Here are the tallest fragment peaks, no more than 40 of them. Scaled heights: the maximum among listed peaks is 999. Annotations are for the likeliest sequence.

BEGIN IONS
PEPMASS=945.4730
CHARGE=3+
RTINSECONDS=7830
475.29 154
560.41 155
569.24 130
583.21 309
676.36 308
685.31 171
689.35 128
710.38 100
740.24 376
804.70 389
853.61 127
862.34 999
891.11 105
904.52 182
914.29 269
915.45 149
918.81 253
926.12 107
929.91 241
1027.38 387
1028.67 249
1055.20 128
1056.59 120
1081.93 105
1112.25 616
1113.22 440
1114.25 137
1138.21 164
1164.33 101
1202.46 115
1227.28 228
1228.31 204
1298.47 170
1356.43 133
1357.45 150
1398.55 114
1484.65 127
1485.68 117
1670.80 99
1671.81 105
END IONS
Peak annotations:
710.38	y6
1055.20	y9 +PTF
1112.25	y10 +G
1227.28	y11 +N(+0.98)
1356.43	y12 +E
1484.65	y13 +Q
1670.80	y14 +W
904.52	y15++ +H
685.31	b4
914.29	b6 +TQ
1027.38	b7 +L
1164.33	b8 +H
583.21	b8++
676.36	b9++ +W
740.24	b10++ +Q
804.70	b11++ +E
862.34	b12++ +N(+0.98)
569.24	b3-NH3
929.91	b14-H2O++
915.45	b6 iso1
1113.22	y10 iso1
1228.31	y11 iso1
1485.68	y13 iso1
1671.81	y14 iso1
Best match: (+229.16)-DQLVTQLHWQEN(+0.98)GPTFSSTPYR
Estimated probability: 85%
Could also be: none of these, 15%
PTMs: a TMT 6/10/11-plex tag on the N-terminus and deamidation on N12
Precursor error: +3.4 ppm
Share of listed intensity explained: 73%
Neutral mass: 2833.397 Da
Residues whose order the peaks leave open: D1-V4, T5-Q6, P14-F16, S17-R22

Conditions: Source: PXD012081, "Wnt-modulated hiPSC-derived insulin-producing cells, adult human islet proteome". The material is from Homo sapiens. Digestion protease: trypsin. Which instrument and fragmentation? Orbitrap Fusion and CID. Fragment tolerance: 0.5 m/z.